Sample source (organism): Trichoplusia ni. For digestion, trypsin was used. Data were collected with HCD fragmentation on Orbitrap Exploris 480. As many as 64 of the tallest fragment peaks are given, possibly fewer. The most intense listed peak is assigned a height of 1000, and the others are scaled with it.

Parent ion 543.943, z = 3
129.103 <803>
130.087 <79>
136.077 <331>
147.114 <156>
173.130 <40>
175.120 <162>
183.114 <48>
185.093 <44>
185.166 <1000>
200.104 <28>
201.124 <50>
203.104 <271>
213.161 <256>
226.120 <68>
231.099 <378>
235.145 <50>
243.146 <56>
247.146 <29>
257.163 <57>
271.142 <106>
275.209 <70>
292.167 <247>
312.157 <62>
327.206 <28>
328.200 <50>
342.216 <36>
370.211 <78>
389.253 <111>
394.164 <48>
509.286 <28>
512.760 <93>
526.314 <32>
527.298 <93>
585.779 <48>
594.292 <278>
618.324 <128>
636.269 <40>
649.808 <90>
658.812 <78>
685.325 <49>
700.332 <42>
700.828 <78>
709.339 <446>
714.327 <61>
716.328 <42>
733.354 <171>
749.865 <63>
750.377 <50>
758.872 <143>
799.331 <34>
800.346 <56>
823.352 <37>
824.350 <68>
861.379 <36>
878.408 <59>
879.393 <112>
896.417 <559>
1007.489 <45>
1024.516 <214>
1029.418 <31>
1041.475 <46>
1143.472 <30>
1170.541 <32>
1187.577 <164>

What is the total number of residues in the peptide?
The peptide has 13 residues.

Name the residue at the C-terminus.
Lysine (K).

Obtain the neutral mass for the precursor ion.
The value is 1628.807 Da, the product of (m/z − 1.00728) and 3.

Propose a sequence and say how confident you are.
IVTEYKYDNDNKK
Reliability: 0.99

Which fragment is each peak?
129.103: y_1-H2O; 130.087: y_1-NH3; 136.077: immonium Y; 147.114: y_1; 173.130: internal VT-CO; 183.114: internal VT-H2O; 185.166: a_2; 201.124: internal VT; 203.104: internal TE-CO; 213.161: b_2; 231.099: internal TE; 243.146: internal NK; 275.209: y_2; 292.167: internal YK; 389.253: y_3; 394.164: internal TEY; 512.760: y_8(2+); 585.779: y_9-NH3(2+); 594.292: y_9(2+); 618.324: y_5; 649.808: y_10-H2O(2+); 658.812: y_10(2+); 700.332: y_11-H2O(2+); 700.828: y_11-NH3(2+); 709.339: y_11(2+); 716.328: y_6-NH3; 733.354: y_6; 749.865: y_12-H2O(2+); 758.872: y_12(2+); 878.408: y_7-H2O; 879.393: y_7-NH3; 896.417: y_7; 1007.489: y_8-NH3; 1024.516: y_8; 1170.541: y_9-NH3; 1187.577: y_9

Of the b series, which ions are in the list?
b2.

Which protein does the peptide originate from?
Eukaryotic translation initiation factor 3 subunit G (LOC113494963, A0A7E5VLY5), residues 35 to 47.